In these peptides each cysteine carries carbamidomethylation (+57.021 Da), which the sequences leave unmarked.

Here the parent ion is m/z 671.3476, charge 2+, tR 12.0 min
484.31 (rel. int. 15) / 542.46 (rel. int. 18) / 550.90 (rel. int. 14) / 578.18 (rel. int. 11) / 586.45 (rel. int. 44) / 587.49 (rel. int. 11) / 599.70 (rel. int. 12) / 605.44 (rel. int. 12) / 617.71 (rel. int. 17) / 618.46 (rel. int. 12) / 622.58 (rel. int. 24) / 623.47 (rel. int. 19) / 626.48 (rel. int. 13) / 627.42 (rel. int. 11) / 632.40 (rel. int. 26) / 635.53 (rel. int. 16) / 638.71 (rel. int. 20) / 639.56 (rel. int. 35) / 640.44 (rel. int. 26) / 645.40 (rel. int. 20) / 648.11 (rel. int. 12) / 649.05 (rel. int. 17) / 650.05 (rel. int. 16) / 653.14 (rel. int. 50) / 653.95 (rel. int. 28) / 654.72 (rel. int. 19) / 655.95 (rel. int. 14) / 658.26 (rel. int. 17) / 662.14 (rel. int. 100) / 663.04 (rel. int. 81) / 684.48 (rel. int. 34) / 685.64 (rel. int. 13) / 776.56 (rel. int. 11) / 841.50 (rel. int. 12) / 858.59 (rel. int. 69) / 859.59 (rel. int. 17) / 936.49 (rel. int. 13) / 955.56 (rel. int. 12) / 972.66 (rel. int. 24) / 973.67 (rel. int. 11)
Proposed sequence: GLAQNPENQSRK
Certainty: 0.90
Modified residues: none
Chemical formula: C54H92N20O20
Monoisotopic mass: 1340.6797 Da
Precursor error: +0.7 ppm
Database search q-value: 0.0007
Precursor neutral mass: 1340.681 Da
Termini: one end was not made by the enzyme
Stretches of unproven order: G1-L2, P6-E7, N8-K12
Fragment ions:
484.31 (rel. int. 15) [b5] / 542.46 (rel. int. 18) [?] / 550.90 (rel. int. 14) [y9++] / 578.18 (rel. int. 11) [?] / 586.45 (rel. int. 44) [y10++] / 587.49 (rel. int. 11) [?] / 599.70 (rel. int. 12) [?] / 605.44 (rel. int. 12) [?] / 617.71 (rel. int. 17) [?] / 618.46 (rel. int. 12) [?] / 622.58 (rel. int. 24) [?] / 623.47 (rel. int. 19) [?] / 626.48 (rel. int. 13) [?] / 627.42 (rel. int. 11) [?] / 632.40 (rel. int. 26) [y5] / 635.53 (rel. int. 16) [?] / 638.71 (rel. int. 20) [?] / 639.56 (rel. int. 35) [?] / 640.44 (rel. int. 26) [?] / 645.40 (rel. int. 20) [?] / 648.11 (rel. int. 12) [?] / 649.05 (rel. int. 17) [?] / 650.05 (rel. int. 16) [?] / 653.14 (rel. int. 50) [?] / 653.95 (rel. int. 28) [?] / 654.72 (rel. int. 19) [?] / 655.95 (rel. int. 14) [?] / 658.26 (rel. int. 17) [?] / 662.14 (rel. int. 100) [p-H2O++] / 663.04 (rel. int. 81) [?] / 684.48 (rel. int. 34) [?] / 685.64 (rel. int. 13) [?] / 776.56 (rel. int. 11) [?] / 841.50 (rel. int. 12) [y7-NH3] / 858.59 (rel. int. 69) [y7] / 859.59 (rel. int. 17) [y7 M+1] / 936.49 (rel. int. 13) [?] / 955.56 (rel. int. 12) [y8-NH3] / 972.66 (rel. int. 24) [y8] / 973.67 (rel. int. 11) [y8 M+1]

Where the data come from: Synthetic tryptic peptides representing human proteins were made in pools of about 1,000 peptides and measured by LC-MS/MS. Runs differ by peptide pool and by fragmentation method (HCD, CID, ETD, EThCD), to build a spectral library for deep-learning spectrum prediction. Recorded for this sample: run type: standard; material: synthetic tryptic peptide pool. Fragmentation was carried out by CID, with Orbitrap Fusion ETD as the instrument. Fragment masses are of low resolution, good to about 0.5 m/z. The peptides are synthetic standards.